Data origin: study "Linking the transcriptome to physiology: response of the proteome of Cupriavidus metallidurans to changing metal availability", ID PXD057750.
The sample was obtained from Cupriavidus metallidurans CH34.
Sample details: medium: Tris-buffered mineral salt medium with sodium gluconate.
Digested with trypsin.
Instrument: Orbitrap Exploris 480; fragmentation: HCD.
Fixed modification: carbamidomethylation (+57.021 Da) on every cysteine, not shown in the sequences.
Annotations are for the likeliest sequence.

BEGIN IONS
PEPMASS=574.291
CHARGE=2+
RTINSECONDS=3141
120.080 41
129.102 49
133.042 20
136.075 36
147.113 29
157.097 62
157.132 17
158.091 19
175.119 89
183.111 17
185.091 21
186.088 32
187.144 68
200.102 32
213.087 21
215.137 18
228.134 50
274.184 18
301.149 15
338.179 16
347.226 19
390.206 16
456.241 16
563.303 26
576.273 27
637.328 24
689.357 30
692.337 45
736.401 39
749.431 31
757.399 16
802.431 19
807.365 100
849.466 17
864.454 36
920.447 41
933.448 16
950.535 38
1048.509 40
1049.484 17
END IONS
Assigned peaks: [(129.10, "a2"), (157.10, "b2"), (158.09, "y1-NH3"), (175.12, "y1"), (228.13, "b3"), (456.24, "b5"), (692.34, "y6"), (807.37, "y7"), (920.45, "y8"), (1048.51, "y10")]
What it could be:
1) VGALDESMVAR | 99%
Mods: none; Elemental formula: C47H82N14O17S; Theoretical neutral mass: 1146.5703 Da; Intensity explained: 40%; Bond coverage: 6 of 10; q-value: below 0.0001; Protein match: Transcriptional regulator, LysR family (Rmet_4869, Q1LDP5); Location: 145-155; Taxon: Cupriavidus metallidurans; Order taken from the database: E6-A10